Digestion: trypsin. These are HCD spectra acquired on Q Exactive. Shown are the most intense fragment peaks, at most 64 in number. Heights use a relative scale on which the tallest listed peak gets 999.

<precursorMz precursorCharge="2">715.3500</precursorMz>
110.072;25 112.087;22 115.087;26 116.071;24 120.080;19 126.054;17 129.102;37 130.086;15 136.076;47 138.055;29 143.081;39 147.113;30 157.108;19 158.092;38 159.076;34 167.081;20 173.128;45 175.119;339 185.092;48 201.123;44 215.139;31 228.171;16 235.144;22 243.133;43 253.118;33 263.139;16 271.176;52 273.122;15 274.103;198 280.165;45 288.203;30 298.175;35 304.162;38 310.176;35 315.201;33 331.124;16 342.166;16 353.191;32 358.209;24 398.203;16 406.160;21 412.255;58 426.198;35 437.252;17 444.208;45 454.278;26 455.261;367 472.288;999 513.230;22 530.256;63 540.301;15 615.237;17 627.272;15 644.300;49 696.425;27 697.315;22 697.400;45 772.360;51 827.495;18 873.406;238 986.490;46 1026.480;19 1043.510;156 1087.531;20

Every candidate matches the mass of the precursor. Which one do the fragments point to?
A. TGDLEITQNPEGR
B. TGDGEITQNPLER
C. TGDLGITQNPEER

C

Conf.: almost certain
Peak assignments: 175.12 (y1), 304.16 (y2), 530.26 (y4), 644.30 (y5), 772.36 (y6), 873.41 (y7), 986.49 (y8), 1043.51 (y9), 159.08 (b2), 274.10 (b3), 444.21 (b5), 157.11 (y1-H2O), 158.09 (y1-NH3), 513.23 (y4-NH3), 627.27 (y5-NH3), 1026.48 (y9-NH3), 426.20 (b5-H2O), 112.09 (imm R-NH3)